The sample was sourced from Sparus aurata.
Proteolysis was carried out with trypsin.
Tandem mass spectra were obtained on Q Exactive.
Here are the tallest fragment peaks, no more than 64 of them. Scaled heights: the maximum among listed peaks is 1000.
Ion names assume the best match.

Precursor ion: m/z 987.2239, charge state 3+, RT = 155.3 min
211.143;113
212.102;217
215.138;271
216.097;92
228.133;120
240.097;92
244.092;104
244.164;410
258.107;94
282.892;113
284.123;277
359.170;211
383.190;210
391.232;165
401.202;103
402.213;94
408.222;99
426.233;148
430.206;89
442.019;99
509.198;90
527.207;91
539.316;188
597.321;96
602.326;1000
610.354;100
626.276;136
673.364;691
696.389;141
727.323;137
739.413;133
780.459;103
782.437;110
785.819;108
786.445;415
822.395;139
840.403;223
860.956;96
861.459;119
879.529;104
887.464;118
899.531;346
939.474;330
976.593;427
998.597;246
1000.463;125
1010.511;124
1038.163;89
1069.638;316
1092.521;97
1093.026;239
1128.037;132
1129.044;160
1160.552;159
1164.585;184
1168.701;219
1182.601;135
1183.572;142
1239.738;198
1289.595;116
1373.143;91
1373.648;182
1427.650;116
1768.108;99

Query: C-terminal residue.
Lysine, i.e. K.

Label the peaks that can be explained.
244.164  y2 +PK
391.232  y3 +F
602.326  y5 +PN
673.364  y6 +A
786.445  y7 +L
899.531  y8 +L
998.597  y9 +V
1069.638  y10 +A
1168.701  y11 +V
1239.738  y12 +A
244.092  b2 +EN
527.207  b5 +PGE
626.276  b6 +V
727.323  b7 +T
840.403  b8 +L
939.474  b9 +V
1010.511  b10 +A
1182.601  b12 +TA
509.198  b5-18
822.395  b8-18
1164.585  b12-18
216.097  a2
211.143  int(PL)
212.102  int(NP)
215.138  int(TL)
228.133  int(NL)
284.123  int(PGE)
359.170  int(PNF)
383.190  int(PGEV)
426.233  int(PLTN)
430.206  int(APNF)
539.316  int(PLTNL)
597.321  int(PGEVTL)
610.354  int(PLTNLA)

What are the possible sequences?
ENPGEVTLVATAPLTNLAVAVLLAPNFPK
Est. probability: 0.99
Other contenders: none in contention

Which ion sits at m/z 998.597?
That's y9 at m/z 998.597, in other words the last 9 residues (VLLAPNFPK), charge 1+.

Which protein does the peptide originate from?
Inosine-uridine preferring nucleoside hydrolase-like (LOC115576895, A0A671UFH4), residues 153 to 181.